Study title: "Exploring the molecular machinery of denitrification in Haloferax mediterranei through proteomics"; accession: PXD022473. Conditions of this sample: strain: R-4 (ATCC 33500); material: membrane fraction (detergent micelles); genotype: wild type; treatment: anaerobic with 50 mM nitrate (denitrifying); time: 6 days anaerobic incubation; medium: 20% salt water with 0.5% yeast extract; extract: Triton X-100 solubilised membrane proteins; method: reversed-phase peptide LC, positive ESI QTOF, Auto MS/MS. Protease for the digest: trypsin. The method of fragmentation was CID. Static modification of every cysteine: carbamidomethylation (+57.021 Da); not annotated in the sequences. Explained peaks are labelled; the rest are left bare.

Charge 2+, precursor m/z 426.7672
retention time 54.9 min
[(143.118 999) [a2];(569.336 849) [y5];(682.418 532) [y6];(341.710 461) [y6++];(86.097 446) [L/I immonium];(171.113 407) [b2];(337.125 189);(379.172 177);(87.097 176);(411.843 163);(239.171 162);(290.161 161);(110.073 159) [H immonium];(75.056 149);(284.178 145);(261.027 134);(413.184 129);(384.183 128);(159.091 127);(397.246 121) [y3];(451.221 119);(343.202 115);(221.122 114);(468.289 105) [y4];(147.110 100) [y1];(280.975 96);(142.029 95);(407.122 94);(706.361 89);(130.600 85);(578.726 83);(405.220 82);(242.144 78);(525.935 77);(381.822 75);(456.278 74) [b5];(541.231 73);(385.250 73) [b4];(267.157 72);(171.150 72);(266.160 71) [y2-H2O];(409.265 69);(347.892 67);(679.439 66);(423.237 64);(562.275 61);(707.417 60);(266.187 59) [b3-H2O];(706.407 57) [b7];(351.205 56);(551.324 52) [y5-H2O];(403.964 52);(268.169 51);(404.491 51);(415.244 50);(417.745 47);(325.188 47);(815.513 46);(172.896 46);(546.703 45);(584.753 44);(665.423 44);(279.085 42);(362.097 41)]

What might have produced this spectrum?
GILTAIHK
How sure: fairly confident, 95%

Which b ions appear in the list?
b2, b4, b5 and b7.

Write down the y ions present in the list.
y1, y3, y4, y5 and y6.

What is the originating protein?
A-type ATP synthase subunit A (atpA, I3R1D1), residues 524 to 531.

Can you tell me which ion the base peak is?
The annotation at m/z 143.118 is a2, which stands for the first 2 residues (GI), charge 1+, minus CO.